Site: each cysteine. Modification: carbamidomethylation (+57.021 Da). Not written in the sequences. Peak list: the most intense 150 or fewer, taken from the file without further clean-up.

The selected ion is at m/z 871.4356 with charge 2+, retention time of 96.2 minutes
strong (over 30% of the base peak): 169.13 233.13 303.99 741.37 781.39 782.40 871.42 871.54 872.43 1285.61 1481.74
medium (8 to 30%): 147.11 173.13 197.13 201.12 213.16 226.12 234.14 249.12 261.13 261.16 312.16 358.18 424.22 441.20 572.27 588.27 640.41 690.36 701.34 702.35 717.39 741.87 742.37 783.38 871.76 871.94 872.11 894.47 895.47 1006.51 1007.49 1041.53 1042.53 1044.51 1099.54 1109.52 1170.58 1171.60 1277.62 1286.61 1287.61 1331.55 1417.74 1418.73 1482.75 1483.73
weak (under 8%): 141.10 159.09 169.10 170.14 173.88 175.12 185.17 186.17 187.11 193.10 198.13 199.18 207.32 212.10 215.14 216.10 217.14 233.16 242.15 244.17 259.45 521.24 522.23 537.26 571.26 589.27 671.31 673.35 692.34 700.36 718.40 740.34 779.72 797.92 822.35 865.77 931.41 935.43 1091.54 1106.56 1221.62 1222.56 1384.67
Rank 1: M(+15.99)LPVDEFLPIM(+15.99)YNK
Probability: 90%
Modifications: oxidation on M1 and oxidation on M11; Molecular formula: C80H124N16O23S2; Calculated mass: 1740.8467 Da; Precursor error: +5.7 ppm; Protein match: Collagen beta(1-O)galactosyltransferase 2 (COLGALT2, F1N0V8); Residues: 519-532; Organism: Bos taurus; Order not shown by the fragments: P9-I10
Matched peaks: 147.11 y1, 197.13 b2-CH4SO, 198.13 b2-CH4SO isotope, 233.13 a2, 234.14 a2 isotope, 261.13 b2, 261.16 y2, 312.16 internal-PVD, 358.18 b3, 424.22 y3, 441.20 internal-PVDE, 521.24 internal-PIM(+15.99)Y, 571.26 y4, 572.27 b5, 588.27 internal-PVDEF, 589.27 internal-PVDEF isotope, 717.39 y6-CH4SO, 718.40 y6-CH4SO isotope, 741.37 y12 2+, 741.87 y12 2+ isotope, 742.37 y12 2+ 2nd isotope, 781.39 y6, 782.40 y6 isotope, 797.92 y13 2+, 894.47 y7, 895.47 y7 isotope, 1041.53 y8, 1170.58 y9, 1171.60 y9 isotope, 1221.62 y10-CH4SO, 1285.61 y10, 1286.61 y10 isotope, 1287.61 y10 2nd isotope, 1384.67 y11, 1417.74 y12-CH4SO, 1481.74 y12, 1482.75 y12 isotope

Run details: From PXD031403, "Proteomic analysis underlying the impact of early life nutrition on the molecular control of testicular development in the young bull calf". The sample under study is from Bos taurus. Sample details: material: testes parenchyma. The proteins were cleaved with trypsin. Acquired on Q Exactive with HCD.